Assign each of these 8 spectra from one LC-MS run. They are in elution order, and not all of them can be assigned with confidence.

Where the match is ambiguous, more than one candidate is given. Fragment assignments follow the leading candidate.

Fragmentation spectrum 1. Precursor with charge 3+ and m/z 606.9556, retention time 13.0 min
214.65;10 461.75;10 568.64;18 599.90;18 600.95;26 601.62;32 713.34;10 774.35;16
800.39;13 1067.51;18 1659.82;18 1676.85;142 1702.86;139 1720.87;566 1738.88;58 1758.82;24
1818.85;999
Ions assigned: 713.34 (b7); 800.39 (b8 +S); 774.35 (b14^2+); 1067.51 (b11-H3PO4); 600.95 (parent-H2O^3+); 1818.85 (parent)
Leading candidate: RPAEATSSPTS[Phospho]PERPR
Confidence in the match: 0.70
Not ruled out: RPAEATSSPT[Phospho]SPERPR 0.15; something else 0.15
Observed mass: 1817.845 Da

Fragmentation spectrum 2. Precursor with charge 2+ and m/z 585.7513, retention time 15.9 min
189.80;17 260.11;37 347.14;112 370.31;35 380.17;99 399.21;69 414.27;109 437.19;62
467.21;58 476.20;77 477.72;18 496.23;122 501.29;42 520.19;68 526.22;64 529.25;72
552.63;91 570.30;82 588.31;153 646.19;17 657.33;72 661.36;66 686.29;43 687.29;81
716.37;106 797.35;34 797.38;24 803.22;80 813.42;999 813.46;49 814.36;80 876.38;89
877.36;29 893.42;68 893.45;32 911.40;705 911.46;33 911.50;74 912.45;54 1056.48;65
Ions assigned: 686.29 (y6); 814.36 (y7 +Q); 911.40 (y8 +P); 260.11 (b2 +MQ); 437.19 (y3-H2O); 501.29 (y5-H3PO4); 588.31 (y6-H3PO4); 716.37 (y7-H3PO4); 813.42 (y8-H3PO4); 467.21 (b4-H2O)
Leading candidate: MQPQSSGS[Phospho]LR
Confidence in the match: 0.45
Not ruled out: MQPQSS[Phospho]GSLR 0.35; MQPQS[Phospho]SGSLR 0.10
Observed mass: 1169.488 Da

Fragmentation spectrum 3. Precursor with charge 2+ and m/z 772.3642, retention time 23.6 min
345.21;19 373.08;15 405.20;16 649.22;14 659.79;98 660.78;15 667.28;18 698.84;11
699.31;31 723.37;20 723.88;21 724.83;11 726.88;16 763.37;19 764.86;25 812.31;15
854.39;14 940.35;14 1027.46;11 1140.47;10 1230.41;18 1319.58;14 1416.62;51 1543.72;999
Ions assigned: 405.20 (y3 +EEK); 659.79 (y10^2+); 699.31 (b11^2+); 345.21 (b3-H2O); 723.37 (parent-H3PO4^2+); 763.37 (parent-H2O^2+); 1543.72 (parent); 723.88 (parent-H3PO4^2+ iso1)
Leading candidate: KPHIY[Phospho]YGSLEEK
Confidence in the match: 0.50
Not ruled out: KPHIYY[Phospho]GSLEEK 0.25; KPHIYYGS[Phospho]LEEK 0.15
Observed mass: 1542.714 Da

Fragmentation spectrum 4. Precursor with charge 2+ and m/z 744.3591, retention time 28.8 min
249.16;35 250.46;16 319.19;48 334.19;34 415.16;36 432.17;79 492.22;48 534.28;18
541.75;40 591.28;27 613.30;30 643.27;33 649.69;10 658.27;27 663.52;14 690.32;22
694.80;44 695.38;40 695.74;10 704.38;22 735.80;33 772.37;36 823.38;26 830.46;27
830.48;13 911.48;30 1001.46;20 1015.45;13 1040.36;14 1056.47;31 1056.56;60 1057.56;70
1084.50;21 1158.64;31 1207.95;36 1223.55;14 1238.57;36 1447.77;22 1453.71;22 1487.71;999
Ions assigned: 830.46 (y8); 1056.56 (y10 +PE); 432.17 (b3 +HLT[Phospho]); 658.27 (b5 +PE); 492.22 (b8^2+ +PDI); 541.75 (b9^2+ +V); 334.19 (b3-H3PO4); 772.37 (b7-H3PO4); 695.38 (parent-H3PO4^2+); 1487.71 (parent); 1057.56 (y10 iso1)
Leading candidate: HLT[Phospho]PEPDIVASTK
Confidence in the match: 0.90
Error: -2.2 ppm | Explained intensity: 67% | Backbone bonds with an ion: 4 of 12 | Observed mass: 1486.704 Da

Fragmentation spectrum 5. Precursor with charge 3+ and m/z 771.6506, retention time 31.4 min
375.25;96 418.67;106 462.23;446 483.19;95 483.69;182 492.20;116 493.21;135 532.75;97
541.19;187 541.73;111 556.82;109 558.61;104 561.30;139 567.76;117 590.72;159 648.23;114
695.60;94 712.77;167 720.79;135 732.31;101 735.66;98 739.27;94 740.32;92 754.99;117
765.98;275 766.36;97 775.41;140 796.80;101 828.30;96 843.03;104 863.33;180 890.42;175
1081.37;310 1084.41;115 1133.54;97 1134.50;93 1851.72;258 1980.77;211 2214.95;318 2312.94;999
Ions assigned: 462.23 (y3 +EWK); 561.30 (y4 +V); 775.41 (y6 +DV); 890.42 (y7 +D); 1081.37 (b9); 541.19 (b9^2+); 590.72 (b10^2+ +V); 648.23 (b11^2+ +D); 1851.72 (b16); 1980.77 (b17 +E); 492.20 (b9-H3PO4^2+); 541.73 (b10-H3PO4^2+); 720.79 (b13-H3PO4^2+); 765.98 (parent-NH3^3+); 2312.94 (parent)
Leading candidate: LM[Oxidation]HNAS[Phospho]DSEVDQDDVVEWK
Confidence in the match: 0.70
Not ruled out: LM[Oxidation]HNASDS[Phospho]EVDQDDVVEWK 0.20
Observed mass: 2311.930 Da

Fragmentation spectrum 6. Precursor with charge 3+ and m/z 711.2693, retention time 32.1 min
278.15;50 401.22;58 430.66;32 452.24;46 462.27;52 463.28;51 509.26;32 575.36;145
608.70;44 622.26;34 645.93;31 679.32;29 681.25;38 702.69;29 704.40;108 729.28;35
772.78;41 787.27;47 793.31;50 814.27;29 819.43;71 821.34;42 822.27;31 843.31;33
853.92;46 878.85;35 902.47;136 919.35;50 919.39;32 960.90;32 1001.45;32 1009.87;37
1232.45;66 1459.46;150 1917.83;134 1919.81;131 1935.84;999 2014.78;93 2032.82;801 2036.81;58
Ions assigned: 278.15 (y2 +MK); 462.27 (y4 +IA); 575.36 (y5 +I); 704.40 (y6 +E); 819.43 (y7 +D); 793.31 (b6); 401.22 (y7-H2O^2+); 902.47 (y8-H3PO4); 1919.81 (y16-H3PO4); 919.35 (b8-H3PO4); 1459.46 (b12-H3PO4); 843.31 (b14-H3PO4^2+); 878.85 (b15-H3PO4^2+)
Leading candidate: NDREYDS[Phospho]GDT[Phospho]DEIIAMK
Confidence in the match: 0.95
Error: +0.3 ppm | Explained intensity: 27% | Backbone bonds with an ion: 6 of 16 | Observed mass: 2130.786 Da

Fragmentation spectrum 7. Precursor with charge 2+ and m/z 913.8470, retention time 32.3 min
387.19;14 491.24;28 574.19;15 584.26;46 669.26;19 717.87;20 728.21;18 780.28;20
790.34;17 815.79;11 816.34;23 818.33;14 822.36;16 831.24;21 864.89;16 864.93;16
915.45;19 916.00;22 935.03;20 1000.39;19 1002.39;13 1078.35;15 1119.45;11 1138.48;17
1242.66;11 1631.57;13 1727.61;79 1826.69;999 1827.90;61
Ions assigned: 1000.39 (y7); 815.79 (y11^2+); 1727.61 (y12 +P); 584.26 (b5); 1826.69 (parent)
Leading candidate: VPEEEY[Phospho]WYC[Carbamidomethyl]PSC[Carbamidomethyl]K
Confidence in the match: 0.80
Not ruled out: VPEEEYWY[Phospho]C[Carbamidomethyl]PSC[Carbamidomethyl]K 0.05; something else 0.15
Observed mass: 1825.679 Da

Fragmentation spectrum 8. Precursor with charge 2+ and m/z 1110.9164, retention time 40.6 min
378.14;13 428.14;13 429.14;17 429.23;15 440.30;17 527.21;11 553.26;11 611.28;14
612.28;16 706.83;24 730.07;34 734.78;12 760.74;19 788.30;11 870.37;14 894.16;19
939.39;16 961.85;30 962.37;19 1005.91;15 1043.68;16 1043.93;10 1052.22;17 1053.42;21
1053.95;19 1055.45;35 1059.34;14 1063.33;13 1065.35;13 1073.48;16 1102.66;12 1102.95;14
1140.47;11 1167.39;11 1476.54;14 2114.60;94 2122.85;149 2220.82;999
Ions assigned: 428.14 (y3 +ES[Phospho]L); 527.21 (y4 +V); 611.28 (b5); 1055.45 (b8 +EEW); 961.85 (b15^2+); 429.23 (y4-H3PO4); 2220.82 (parent)
Leading candidate: SKHEEEEWT[Phospho]DDDLVES[Phospho]L
Confidence in the match: 0.85
Not ruled out: something else 0.15
Error: -0.1 ppm | Explained intensity: 61% | Backbone bonds with an ion: 5 of 16 | Observed mass: 2219.818 Da

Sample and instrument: The sample comes from Homo sapiens. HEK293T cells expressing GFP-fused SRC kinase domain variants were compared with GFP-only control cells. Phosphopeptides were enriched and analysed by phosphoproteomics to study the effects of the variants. Sample conditions: strain: HEK293T; material: cell lysate; extract: TiO2 phosphopeptide enrichment. Digestion of the proteins employed trypsin.